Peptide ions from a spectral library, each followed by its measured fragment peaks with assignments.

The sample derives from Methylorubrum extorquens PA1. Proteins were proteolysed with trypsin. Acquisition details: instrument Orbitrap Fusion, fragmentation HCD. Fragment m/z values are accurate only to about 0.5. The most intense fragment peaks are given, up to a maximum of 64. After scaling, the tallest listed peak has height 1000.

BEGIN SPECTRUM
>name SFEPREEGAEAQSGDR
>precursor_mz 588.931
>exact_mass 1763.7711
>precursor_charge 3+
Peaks
[120.15,83] <imm. F>
[129.22,43]
[147.19,26]
[175.18,97] <y1>
[200.15,27]
[203.10,69]
[207.11,529] <a2>
[208.02,27]
[212.11,28]
[223.10,63]
[235.04,215] <b2>
[272.51,59]
[311.17,69]
[317.20,54]
[347.10,84] <y3>
[363.91,77]
[364.93,34]
[386.71,41]
[390.16,40]
[401.00,30]
[434.24,298] <y4>
[434.96,61]
[466.95,27] <b8²⁺>
[484.42,34]
[488.88,26]
[512.10,27]
[523.35,42]
[526.19,26]
[535.33,34]
[544.40,26]
[545.40,90] <y5-NH3>
[546.41,26] <y5-NH3+i>
[556.47,29]
[557.76,37]
[559.09,27]
[562.39,101] <y5>
[579.72,63]
[580.58,33]
[598.55,29]
[633.28,156] <y6>
[634.37,31] <y6+i>
[655.27,28]
[692.50,112] <y13-H2O²⁺>
[693.37,26]
[698.29,29]
[701.64,1000] <y13²⁺>
[757.27,171] <y14-H2O²⁺ or y14-NH3²⁺>
[761.72,42]
[762.35,35] <y7>
[763.47,46]
[764.60,34]
[766.02,264] <y14²⁺>
[769.27,52]
[772.56,104]
[787.69,65]
[840.11,85]
[848.62,32]
[880.37,31]
[893.63,35]
[898.47,46]
[904.53,28]
[1003.61,54] <b9>
[1030.51,43]
[1132.51,30] <b10>
END SPECTRUM
Posterior probability: 99%

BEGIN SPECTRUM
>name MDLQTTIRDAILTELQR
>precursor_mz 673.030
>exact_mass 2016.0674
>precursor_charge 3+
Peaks
[174.09,39]
[175.15,41] <y1>
[201.07,68]
[219.02,55]
[242.25,65]
[247.04,175] <b2>
[323.66,37]
[360.14,72] <b3>
[370.95,56]
[377.04,49]
[401.88,36]
[412.40,84]
[416.19,87] <y3>
[429.66,57]
[430.35,38]
[442.17,36]
[466.68,40]
[475.38,54]
[488.44,83] <b4>
[503.62,36]
[512.32,53]
[516.93,49]
[525.76,58]
[545.44,106] <y4>
[546.38,64]
[554.06,95]
[558.99,40]
[560.60,48]
[564.68,42]
[573.39,42] <b10²⁺>
[582.48,50]
[588.77,38]
[607.77,39]
[608.56,62]
[610.88,219]
[639.24,350]
[645.21,166]
[646.39,229] <y5>
[647.28,95] <y5+i>
[661.73,134]
[664.53,98] <y11²⁺>
[667.71,1000]
[715.38,139] <y12²⁺>
[716.47,38]
[743.93,51]
[759.51,198] <y6>
[760.39,93] <y6+i>
[765.47,320] <y13²⁺>
[766.12,433]
[791.61,36]
[820.90,123] <y14-H2O²⁺ or y14-NH3²⁺>
[821.98,46]
[829.76,399] <y14²⁺>
[830.54,168]
[873.70,37]
[886.34,247] <y15²⁺>
[887.17,120]
[899.77,36]
[903.58,41]
[935.05,70]
[943.80,362] <y16²⁺ or y8>
[944.63,174]
[1145.56,37] <b10>
[1259.10,58]
END SPECTRUM
Posterior probability: 99%

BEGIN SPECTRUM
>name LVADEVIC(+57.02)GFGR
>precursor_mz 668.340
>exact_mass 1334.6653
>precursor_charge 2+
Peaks
[120.30,93] <imm. F>
[129.20,60]
[136.22,68]
[143.16,55]
[147.12,105]
[169.09,52]
[185.14,1000] <a2>
[186.20,62]
[187.16,141]
[201.09,58]
[213.22,463] <b2>
[232.20,108] <y2>
[284.24,69] <b3>
[298.23,56]
[315.97,154]
[343.90,97]
[369.14,73]
[399.24,93] <b4>
[415.22,155]
[419.90,70]
[429.27,94]
[430.21,72]
[436.18,267] <y4>
[448.66,79]
[457.36,55]
[471.03,68]
[483.18,59]
[500.29,100] <a5>
[507.88,63]
[528.20,79] <b5>
[548.36,55]
[582.29,64]
[584.32,80]
[593.65,56]
[596.27,458] <y5>
[597.35,96] <y5+i>
[599.43,105] <a6>
[600.51,59]
[613.96,61]
[621.36,66]
[627.48,203] <b6>
[630.70,52]
[650.32,90]
[651.64,52]
[655.82,70]
[659.45,165] <prec-H2O²⁺>
[674.77,70]
[704.55,61]
[709.33,771] <y6>
[710.38,164] <y6+i>
[717.36,68]
[791.19,69]
[799.31,85]
[808.52,202] <y7>
[837.11,106]
[872.35,74]
[881.64,69]
[919.26,53]
[937.59,245] <y8>
[938.57,105] <y8+i>
[1023.18,55]
[1052.64,134] <y9>
[1123.58,724] <y10>
[1124.52,153] <y10+i>
END SPECTRUM
Posterior probability: 99%

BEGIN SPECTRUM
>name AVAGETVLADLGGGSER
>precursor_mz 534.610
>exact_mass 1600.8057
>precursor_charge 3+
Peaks
[120.13,84]
[129.18,60]
[130.24,84]
[143.09,261] <a2>
[159.14,149]
[171.12,158] <b2>
[174.96,154] <y1>
[186.04,110]
[187.13,118]
[201.10,59]
[215.11,68]
[228.15,58]
[267.06,58]
[299.50,126]
[300.23,66]
[307.76,59]
[322.04,65]
[357.27,68]
[400.07,63]
[403.30,70]
[426.49,61]
[428.04,66]
[434.52,60]
[448.20,167] <y4>
[456.22,80]
[459.94,89]
[474.31,56]
[503.10,65]
[505.22,334] <y5>
[526.53,58]
[529.39,177] <b6>
[544.33,63] <y6-H2O>
[549.17,113] <b12²⁺>
[557.34,69]
[562.23,1000] <y6>
[563.23,146] <y6+i>
[571.49,121]
[578.90,59]
[585.53,76]
[586.53,74]
[602.12,60]
[610.33,97] <b7-H2O>
[613.67,58]
[614.52,60]
[617.55,65]
[628.29,100] <b7>
[647.87,77]
[669.93,97]
[675.34,75] <y7>
[682.99,68]
[717.60,60]
[723.49,173] <b8-H2O>
[724.43,64] <b8-H2O+i>
[741.47,103] <b8>
[761.50,87]
[765.10,59]
[790.43,66] <y8>
[794.50,102] <b9-H2O>
[815.40,68]
[850.69,65]
[861.49,153] <y9>
[873.08,56]
[950.50,59]
[974.72,115] <y10>
END SPECTRUM
Posterior probability: 99%

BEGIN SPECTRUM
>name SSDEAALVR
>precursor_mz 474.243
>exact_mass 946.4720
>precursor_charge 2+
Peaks
[127.34,133]
[128.19,99]
[129.09,1000]
[130.17,172]
[145.04,130]
[147.21,518] <a2>
[155.12,102]
[157.17,943] <y1-H2O or b2-H2O>
[159.09,133]
[171.12,98]
[173.08,411]
[174.96,495] <b2 or y1>
[183.14,216]
[185.14,566]
[197.21,127]
[200.08,180]
[201.07,130]
[203.07,164]
[229.96,91]
[245.05,203]
[256.15,110] <y2-H2O>
[258.00,98]
[260.12,482]
[270.08,135]
[272.08,329] <b3-H2O>
[274.09,182] <y2>
[277.11,198]
[285.10,105]
[313.14,114]
[316.09,105]
[325.13,135]
[329.06,139]
[331.09,135]
[355.35,147]
[360.23,154]
[384.17,101]
[387.23,219] <y3>
[399.17,87]
[412.33,105]
[458.35,578] <y4>
[459.38,153] <y4+i>
[465.54,426] <prec-H2O²⁺>
[469.14,114]
[487.32,95]
[489.29,119]
[504.24,358]
[529.30,790] <y5>
[530.20,231] <y5+i>
[531.32,109]
[564.32,252]
[600.34,101]
[602.45,107]
[617.45,90]
[632.47,90]
[635.49,265]
[658.44,407] <y6>
[659.41,109] <y6+i>
[702.44,140]
[732.44,97]
[747.77,98]
[748.45,251]
[773.47,569] <y7>
[774.50,107] <y7+i>
[819.55,499]
END SPECTRUM
Posterior probability: 99%

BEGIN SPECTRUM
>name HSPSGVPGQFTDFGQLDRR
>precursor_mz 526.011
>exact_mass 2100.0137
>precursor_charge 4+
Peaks
[120.19,93] <imm. F>
[127.24,109]
[143.22,92]
[155.07,110]
[166.03,129]
[175.09,184] <y1>
[225.05,233] <b2>
[242.10,94]
[283.19,197] <b6²⁺>
[313.40,141]
[319.27,92]
[320.88,118]
[331.13,267] <y2>
[355.25,165]
[412.24,78]
[417.84,83]
[426.26,84]
[441.21,1000]
[446.46,437] <y3 or y7²⁺>
[448.11,169] <b5-H2O>
[455.42,106]
[466.13,337] <b5>
[474.63,82]
[477.21,130]
[495.40,79]
[504.50,80]
[507.34,324]
[513.01,782] <y13³⁺>
[513.89,83]
[517.46,315]
[518.31,92]
[519.20,108]
[520.45,168]
[537.36,125]
[547.26,355] <b6-H2O>
[548.21,122]
[553.41,98]
[554.26,185] <y9²⁺>
[559.35,78] <y4>
[565.32,278] <b6>
[566.25,91] <b6+i>
[581.33,88]
[582.21,78]
[590.53,90]
[618.63,105]
[628.04,409] <y10²⁺>
[628.80,85]
[640.45,114]
[646.42,88]
[683.00,241]
[683.84,168]
[692.02,150] <y11²⁺>
[711.33,129]
[712.28,115]
[720.38,537] <y12²⁺>
[721.00,304]
[721.72,85]
[725.36,85]
[727.64,96]
[760.11,90]
[769.19,795] <y13²⁺>
[770.21,93]
[784.45,101]
[881.62,139]
END SPECTRUM
Posterior probability: 99%